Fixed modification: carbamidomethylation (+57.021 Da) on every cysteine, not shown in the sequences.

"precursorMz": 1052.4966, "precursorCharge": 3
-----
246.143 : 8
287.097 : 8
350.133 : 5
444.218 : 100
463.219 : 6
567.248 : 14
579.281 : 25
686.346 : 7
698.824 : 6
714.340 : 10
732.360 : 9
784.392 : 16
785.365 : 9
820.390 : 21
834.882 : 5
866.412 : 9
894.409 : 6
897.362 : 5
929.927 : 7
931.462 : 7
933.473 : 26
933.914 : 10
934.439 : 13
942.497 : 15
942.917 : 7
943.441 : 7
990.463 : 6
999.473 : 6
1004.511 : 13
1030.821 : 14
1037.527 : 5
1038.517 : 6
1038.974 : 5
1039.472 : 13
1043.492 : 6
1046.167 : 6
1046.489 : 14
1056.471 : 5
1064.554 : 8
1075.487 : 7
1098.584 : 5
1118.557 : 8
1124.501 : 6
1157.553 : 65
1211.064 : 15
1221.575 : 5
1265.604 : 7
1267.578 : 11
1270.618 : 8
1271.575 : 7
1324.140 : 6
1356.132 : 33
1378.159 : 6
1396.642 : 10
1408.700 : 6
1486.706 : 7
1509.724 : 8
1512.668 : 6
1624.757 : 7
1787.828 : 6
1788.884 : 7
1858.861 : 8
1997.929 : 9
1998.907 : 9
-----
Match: none found
Precursor neutral mass: 3154.468 Da

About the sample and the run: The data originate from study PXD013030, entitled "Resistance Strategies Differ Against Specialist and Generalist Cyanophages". Experimental condition: organism: Synechococcus; treatment: cyanophage infection. Cleaved with trypsin. Precursors were fragmented using HCD; instrument: Q Exactive.